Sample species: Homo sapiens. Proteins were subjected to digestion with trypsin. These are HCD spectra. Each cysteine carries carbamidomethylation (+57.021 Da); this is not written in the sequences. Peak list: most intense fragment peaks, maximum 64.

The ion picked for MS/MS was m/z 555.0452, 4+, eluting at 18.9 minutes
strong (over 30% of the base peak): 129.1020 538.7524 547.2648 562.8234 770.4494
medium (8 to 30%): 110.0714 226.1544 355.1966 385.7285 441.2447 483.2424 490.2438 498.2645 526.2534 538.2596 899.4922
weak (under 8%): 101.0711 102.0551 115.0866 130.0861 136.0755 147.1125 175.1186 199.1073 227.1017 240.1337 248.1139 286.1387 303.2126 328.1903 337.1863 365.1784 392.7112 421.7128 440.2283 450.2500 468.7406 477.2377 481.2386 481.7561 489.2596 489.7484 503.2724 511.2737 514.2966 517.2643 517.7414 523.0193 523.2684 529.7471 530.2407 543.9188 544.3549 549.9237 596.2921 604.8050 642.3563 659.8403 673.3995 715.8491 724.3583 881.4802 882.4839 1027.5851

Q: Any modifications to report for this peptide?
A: No, nothing to report.

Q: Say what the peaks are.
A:
mz,ion
147.1125,y1 +K
303.2126,y2 +R
544.3549,y4 +QL
673.3995,y5 +E
770.4494,y6 +P
385.7285,y6²⁺
899.4922,y7 +E
450.2500,y7²⁺
1027.5851,y8 +K
514.2966,y8²⁺
562.8234,y9²⁺ +P
328.1903,b5²⁺
392.7112,b6²⁺ +E
489.7484,b8²⁺ +GH
547.2648,b9²⁺ +D
365.1784,b9³⁺
659.8403,b11²⁺ +PK
440.2283,b11³⁺
724.3583,b12²⁺ +E
483.2424,b12³⁺
129.1020,y1-H2O
130.0861,y1-NH3
881.4802,y7-H2O
441.2447,y7-H2O²⁺
226.1544,b3-H2O²⁺
481.2386,b8-NH3²⁺
538.2596,b9-H2O²⁺
538.7524,b9-NH3²⁺
715.8491,b12-NH3²⁺
199.1073,internal EP-CO
227.1017,internal EP
337.1863,internal PKE-H2O
355.1966,internal PKE
101.0711,immonium Q
102.0551,immonium E
110.0714,immonium H
882.4839,y7-H2O 13C

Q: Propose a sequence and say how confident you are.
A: {"RRRGEEGHDPKEPEQLRK": "almost certain"}

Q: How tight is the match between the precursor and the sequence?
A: Error in ppm: -0.3 (calculated m/z 555.0453).

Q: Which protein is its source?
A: Heterogeneous nuclear ribonucleoprotein A3 (HNRNPA3, P51991), residues 19 to 36.

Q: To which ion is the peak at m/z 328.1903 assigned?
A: m/z 328.1903 is identified as b5²⁺, representing the first 5 residues (RRRGE), charge 2+.

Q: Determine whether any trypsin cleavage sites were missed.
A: 5, after R1, R2, R3, K11 and R17.